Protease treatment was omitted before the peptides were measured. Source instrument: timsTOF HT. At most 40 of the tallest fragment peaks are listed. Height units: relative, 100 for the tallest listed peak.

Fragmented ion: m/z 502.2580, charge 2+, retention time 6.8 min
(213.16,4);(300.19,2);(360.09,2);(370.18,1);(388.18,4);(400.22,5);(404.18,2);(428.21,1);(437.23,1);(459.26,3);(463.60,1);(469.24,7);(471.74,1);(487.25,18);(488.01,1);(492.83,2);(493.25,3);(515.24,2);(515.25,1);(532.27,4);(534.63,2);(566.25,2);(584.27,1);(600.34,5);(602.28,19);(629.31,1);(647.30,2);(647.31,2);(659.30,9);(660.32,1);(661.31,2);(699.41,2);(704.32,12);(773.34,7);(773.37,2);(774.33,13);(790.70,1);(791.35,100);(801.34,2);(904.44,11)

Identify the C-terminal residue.
Asparagine, N.

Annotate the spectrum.
404.18 is y4, 532.27 is y5, 647.30 is y6, 704.32 is y7, 791.35 is y8, 904.44 is y9, 213.16 is b2, 300.19 is b3, 600.34 is b6, 699.41 is b7, 515.25 is y5-17, 773.34 is y8-18, 774.33 is y8-17, 493.25 is precursor-18^2, 388.18 is internal SGDK, 400.22 is internal GDKV

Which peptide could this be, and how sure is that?
- VISGDKVDGN 99%

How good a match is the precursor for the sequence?
The m/z should be 502.2564 in theory, so the error is +3.2 ppm.

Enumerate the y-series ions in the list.
y4, y5, y6, y7, y8 and y9.